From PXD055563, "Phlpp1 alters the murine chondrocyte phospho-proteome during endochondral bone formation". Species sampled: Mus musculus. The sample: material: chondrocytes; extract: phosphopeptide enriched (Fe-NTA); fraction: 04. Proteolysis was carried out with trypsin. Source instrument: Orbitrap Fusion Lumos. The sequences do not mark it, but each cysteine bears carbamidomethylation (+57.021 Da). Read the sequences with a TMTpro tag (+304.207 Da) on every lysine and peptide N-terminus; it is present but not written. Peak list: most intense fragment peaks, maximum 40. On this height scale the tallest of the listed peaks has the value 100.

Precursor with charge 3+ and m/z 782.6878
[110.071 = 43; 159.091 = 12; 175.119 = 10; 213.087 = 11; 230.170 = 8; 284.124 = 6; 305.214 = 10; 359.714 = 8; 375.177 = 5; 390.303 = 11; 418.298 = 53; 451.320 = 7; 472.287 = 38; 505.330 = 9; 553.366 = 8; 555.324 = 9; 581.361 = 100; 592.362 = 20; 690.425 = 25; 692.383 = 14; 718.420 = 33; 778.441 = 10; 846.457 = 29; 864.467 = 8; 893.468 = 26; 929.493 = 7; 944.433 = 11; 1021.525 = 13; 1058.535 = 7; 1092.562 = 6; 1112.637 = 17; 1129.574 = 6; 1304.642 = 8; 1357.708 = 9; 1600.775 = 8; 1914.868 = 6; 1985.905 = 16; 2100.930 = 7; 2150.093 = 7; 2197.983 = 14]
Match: LSSWDQAET[Phospho]PGHT[Phospho]PSLR
P(correct): 99%
Competing matches: none in contention
Elemental formula: C89[13C]7H151N25[15N]2O37P2
Error: +0.0 ppm
Backbone bonds with an ion: 10 of 16
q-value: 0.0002
Species: Mus musculus
Stretches of unproven order: E8-T9, P10-T13, P14-L16
Assigned peaks: y(1)+ 175.119; y(4)+ 472.287; y(8)+ 944.433; b(1)+ 418.298; b(2)+ 505.330; b(3)+ 592.362; b(4)+ 778.441; b(5)+ 893.468; b(6)+ 1021.525; b(7)+ 1092.562; y(5)-H3PO4+ 555.324; y(6)-H3PO4+ 692.383; y(8)-H3PO4+ 846.457; b(9)-H3PO4+ 1304.642; a(1)+ 390.303; imm H 110.071; imm W 159.091; cleaved tag 305.214